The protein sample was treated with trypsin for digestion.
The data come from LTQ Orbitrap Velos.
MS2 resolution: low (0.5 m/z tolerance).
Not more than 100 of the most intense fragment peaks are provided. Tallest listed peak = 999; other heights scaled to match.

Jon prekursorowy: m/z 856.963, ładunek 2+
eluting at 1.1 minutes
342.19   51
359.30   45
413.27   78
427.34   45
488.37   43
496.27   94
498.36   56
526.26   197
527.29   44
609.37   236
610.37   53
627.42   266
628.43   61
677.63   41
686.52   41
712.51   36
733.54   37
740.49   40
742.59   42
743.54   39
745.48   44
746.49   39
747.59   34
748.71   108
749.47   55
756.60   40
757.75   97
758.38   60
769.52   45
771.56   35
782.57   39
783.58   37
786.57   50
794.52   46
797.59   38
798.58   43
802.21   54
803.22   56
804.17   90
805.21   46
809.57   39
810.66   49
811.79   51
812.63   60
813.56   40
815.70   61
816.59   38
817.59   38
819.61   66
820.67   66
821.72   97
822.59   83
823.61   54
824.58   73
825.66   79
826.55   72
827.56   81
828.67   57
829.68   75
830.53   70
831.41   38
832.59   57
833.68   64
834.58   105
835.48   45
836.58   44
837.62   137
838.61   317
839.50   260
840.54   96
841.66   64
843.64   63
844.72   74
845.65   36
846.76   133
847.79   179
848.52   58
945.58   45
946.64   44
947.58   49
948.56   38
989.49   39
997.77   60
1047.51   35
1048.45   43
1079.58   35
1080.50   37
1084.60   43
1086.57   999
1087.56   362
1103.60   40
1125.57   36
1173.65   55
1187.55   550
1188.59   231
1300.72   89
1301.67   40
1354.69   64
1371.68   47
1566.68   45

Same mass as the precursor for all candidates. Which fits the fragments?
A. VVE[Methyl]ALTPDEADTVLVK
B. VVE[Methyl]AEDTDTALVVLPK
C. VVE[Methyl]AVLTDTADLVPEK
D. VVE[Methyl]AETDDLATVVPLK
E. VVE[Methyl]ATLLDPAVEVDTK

A, sequence VVE[Methyl]ALTPDEADTVLVK. In terms of matched b and y ions, the counts are 16 for A, 9 for B, 9 for C, 9 for D and 10 for E.

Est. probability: 90%
Assigned peaks: b(3) (342.19), y(3) (359.30), b(4) (413.27), a(5) (498.36), b(5) (526.26), b(5) isotope (527.29), b(6)-H2O (609.37), b(6) (627.42), b(6) isotope (628.43), y(7) (745.48), y(14)++ (757.75), b(8) (839.50), b(8) isotope (840.54), p-H2O++ (847.79), y(9) (989.49), y(10) (1086.57), y(10) isotope (1087.56), y(11) (1187.55), y(11) isotope (1188.59), y(12) (1300.72), y(12) isotope (1301.67), y(13) (1371.68)